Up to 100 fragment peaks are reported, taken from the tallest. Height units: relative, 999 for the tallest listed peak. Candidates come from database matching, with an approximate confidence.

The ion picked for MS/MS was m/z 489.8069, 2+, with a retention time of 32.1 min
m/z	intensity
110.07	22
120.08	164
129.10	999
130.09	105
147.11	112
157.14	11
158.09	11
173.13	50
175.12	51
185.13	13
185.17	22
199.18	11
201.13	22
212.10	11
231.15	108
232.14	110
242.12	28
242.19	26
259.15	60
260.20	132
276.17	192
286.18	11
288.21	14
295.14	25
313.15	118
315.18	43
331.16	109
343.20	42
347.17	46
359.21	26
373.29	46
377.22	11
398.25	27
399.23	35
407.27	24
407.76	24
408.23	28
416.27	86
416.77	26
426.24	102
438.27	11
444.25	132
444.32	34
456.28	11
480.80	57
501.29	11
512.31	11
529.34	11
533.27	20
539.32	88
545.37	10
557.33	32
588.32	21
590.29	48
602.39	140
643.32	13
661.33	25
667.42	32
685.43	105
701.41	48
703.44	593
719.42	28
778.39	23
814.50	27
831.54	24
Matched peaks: {"147.11": "y1", "260.20": "y2", "373.29": "y3", "444.32": "y4", "545.37": "y5", "602.39": "y6", "703.44": "y7", "831.54": "y8", "276.17": "b2", "377.22": "b3", "719.42": "b7", "129.10": "y1-H2O", "130.09": "y1-NH3", "242.19": "y2-H2O", "685.43": "y7-H2O", "407.27": "y8-H2O²⁺", "407.76": "y8-NH3²⁺", "259.15": "b2-NH3", "359.21": "b3-H2O", "588.32": "b6-H2O", "701.41": "b7-H2O", "814.50": "b8-H2O", "480.80": "precursor-H2O²⁺", "157.14": "internal AI-CO", "185.13": "internal AI", "286.18": "internal TAI", "331.16": "internal TGTA", "343.20": "internal GTAI", "120.08": "immonium F"}
Call: FKTGTAILK (prob. 0.99)
Mods: none; Molecular formula: C46H79N11O12; Taxon: Homo sapiens; Precursor neutral mass: 977.599 Da

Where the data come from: Organism: Homo sapiens. The sample was digested using trypsin. For these spectra the fragmentation method was HCD.